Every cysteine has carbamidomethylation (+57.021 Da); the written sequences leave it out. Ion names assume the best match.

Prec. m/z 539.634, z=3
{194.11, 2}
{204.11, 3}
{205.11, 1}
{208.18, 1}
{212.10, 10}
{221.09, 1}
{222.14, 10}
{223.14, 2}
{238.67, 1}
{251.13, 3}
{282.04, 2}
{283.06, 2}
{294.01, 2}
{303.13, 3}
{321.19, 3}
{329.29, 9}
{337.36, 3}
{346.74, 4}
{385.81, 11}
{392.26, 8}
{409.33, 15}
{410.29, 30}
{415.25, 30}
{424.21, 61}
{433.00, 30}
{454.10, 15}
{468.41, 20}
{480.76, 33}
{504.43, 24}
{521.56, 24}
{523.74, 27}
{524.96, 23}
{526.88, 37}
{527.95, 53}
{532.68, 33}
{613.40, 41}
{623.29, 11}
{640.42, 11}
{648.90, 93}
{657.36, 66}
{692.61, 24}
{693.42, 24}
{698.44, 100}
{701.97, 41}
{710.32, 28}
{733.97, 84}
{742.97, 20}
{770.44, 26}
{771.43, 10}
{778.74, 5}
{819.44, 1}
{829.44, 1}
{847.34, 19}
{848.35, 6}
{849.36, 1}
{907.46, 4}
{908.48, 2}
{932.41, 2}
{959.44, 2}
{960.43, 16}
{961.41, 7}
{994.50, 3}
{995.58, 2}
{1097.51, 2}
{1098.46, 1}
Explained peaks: b13++ = 698.44, b12++ = 648.90, b14++ = 733.97, y6 = 657.36, b8++ = 424.21, b11++ = 613.40, b9++ = 480.76, b12+++ = 433.00, b8-H2O++ = 415.25, b7 = 710.32, y7 = 770.44, b8 = 847.34, b9 = 960.43, y8++ = 454.10, b11+++ = 409.33, b6 = 623.29, y7++ = 385.81, y2 = 222.14, y7 13C = 771.43, y6++ = 329.29, y4 = 392.26, b9 13C = 961.41, b8 13C = 848.35, b7-H2O++ = 346.74, y8 = 907.46, y2-H2O = 204.11, y9 = 994.50, y3 = 321.19, b10 = 1097.51, y8 13C = 908.48, y9 13C = 995.58, b10 13C = 1098.46
Shortlist:
- R[+6.0201]GSNTTSHLHQAVAK[+4.0251] (near certain, 99%)
Monoisotopic mass: 1615.8788 Da | Backbone bonds with an ion: 9 of 14 | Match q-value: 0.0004 | From protein: Cytochrome b-c1 complex subunit 2, mitochondrial (UQCRC2, P22695) | Residues: 301-315 | Species: Homo sapiens | Measured neutral mass: 1615.880 Da | Order taken from the database: R1-T6

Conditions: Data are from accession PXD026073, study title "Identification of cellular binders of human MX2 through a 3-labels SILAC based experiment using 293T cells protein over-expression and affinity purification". Sample source (organism): Homo sapiens. Conditions of this sample: strain: 293T; material: cell lysate; extract: streptavidin affinity purification. The proteins had been digested by trypsin. The spectra were recorded on LTQ Orbitrap Velos. Expect fragment mass errors of up to 0.5 m/z.